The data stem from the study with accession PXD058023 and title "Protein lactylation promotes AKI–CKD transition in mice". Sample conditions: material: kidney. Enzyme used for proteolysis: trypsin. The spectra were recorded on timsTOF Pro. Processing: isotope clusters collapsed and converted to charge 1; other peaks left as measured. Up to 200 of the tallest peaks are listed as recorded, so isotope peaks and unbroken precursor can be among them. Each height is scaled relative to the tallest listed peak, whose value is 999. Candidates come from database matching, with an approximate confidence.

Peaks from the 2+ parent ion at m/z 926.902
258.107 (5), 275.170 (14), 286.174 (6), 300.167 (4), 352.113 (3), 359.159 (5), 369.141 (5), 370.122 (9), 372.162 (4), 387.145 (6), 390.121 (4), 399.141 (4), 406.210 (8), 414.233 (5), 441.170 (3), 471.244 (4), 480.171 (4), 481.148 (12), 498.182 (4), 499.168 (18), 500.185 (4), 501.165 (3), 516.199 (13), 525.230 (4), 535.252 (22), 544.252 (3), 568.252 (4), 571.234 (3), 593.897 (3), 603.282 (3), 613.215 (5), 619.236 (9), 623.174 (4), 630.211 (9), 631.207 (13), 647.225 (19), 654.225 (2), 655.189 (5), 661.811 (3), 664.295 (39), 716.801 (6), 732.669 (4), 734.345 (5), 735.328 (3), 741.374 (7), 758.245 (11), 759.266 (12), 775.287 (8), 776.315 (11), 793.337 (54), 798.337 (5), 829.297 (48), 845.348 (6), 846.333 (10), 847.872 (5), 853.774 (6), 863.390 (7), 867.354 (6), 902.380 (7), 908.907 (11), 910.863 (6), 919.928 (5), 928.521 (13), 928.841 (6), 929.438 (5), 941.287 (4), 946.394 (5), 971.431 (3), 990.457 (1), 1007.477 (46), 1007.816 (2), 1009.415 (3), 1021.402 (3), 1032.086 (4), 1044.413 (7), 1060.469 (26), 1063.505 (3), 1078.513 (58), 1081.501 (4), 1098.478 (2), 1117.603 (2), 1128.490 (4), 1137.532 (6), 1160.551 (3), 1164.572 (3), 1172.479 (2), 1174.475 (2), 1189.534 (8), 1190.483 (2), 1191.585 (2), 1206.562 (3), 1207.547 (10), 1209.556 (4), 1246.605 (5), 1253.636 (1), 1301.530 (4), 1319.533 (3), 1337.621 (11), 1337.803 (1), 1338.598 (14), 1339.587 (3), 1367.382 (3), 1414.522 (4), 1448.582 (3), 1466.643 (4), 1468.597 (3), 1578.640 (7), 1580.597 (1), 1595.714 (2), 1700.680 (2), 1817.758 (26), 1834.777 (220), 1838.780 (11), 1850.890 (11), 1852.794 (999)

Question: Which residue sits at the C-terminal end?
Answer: K, lysine.

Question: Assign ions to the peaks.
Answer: 275.170 y2; 406.210 y3; 535.252 y4; 664.295 y5; 793.337 y6; 1007.477 y7; 1078.513 y8; 1206.562 y9; 1337.621 y10; 1466.643 y11; 1595.714 y12; 798.337 y12(2+); 258.107 b2; 387.145 b3; 516.199 b4; 647.225 b5; 775.287 b6; 846.333 b7; 1060.469 b8; 1578.640 b12; 776.315 y6-17; 990.457 y7-17; 1189.534 y9-17; 369.141 b3-18; 370.122 b3-17; 498.182 b4-18; 499.168 b4-17; 630.211 b5-17; 829.297 b7-17; 1172.479 b9-17; 1301.530 b10-17; 845.348 b13-17(2+); 359.159 a3; 619.236 a5; 1852.794 parent; 414.233 internal QAK[+86.0368]

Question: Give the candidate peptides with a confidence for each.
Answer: QEEEMQAK[+86.0368]EEEMQK
Confidence in the match: fairly confident
Other candidates: none

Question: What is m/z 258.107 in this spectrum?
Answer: m/z 258.107 is due to b2, that is, the first 2 residues (QE), charge 1+.

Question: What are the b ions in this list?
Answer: b2, b3, b4, b5, b6, b7, b8 and b12.

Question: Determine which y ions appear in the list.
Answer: y2, y3, y4, y5, y6, y7, y8, y9, y10, y11 and y12.